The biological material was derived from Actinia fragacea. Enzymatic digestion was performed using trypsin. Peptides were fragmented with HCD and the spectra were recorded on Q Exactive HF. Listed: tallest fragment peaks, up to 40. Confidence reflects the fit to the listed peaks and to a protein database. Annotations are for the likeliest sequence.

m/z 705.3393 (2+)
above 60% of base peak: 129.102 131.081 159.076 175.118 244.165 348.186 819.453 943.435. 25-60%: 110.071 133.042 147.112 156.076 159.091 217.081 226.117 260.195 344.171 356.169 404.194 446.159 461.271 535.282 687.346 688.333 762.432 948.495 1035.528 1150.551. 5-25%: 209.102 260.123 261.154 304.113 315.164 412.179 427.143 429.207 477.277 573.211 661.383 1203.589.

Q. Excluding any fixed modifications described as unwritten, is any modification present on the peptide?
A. No.

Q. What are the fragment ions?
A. 147.112 = y1 +K, 261.154 = y2 +N, 348.186 = y3 +S, 461.271 = y4 +L, 661.383 = y6 +TV, 762.432 = y7 +T, 819.453 = y8 +G, 948.495 = y9 +E, 1035.528 = y10 +S, 1150.551 = y11 +D, 159.076 = b2 +SA, 260.123 = b3 +T, 129.102 = y1-H2O, 573.211 = b6-H2O, 131.081 = a2, 217.081 = internal TD, 304.113 = internal TDS, 315.164 = internal LSN

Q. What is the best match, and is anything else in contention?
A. SATDSEGTTVLSNK
Confidence: very high

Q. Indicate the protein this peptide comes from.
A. Dolichyl-diphosphooligosaccharide--protein glycosyltransferase subunit 2 (LOC116290094, A0A6P8HJS3, Actinia tenebrosa), residues 309 to 322.

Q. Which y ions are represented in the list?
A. y1, y2, y3, y4, y6, y7, y8, y9, y10 and y11.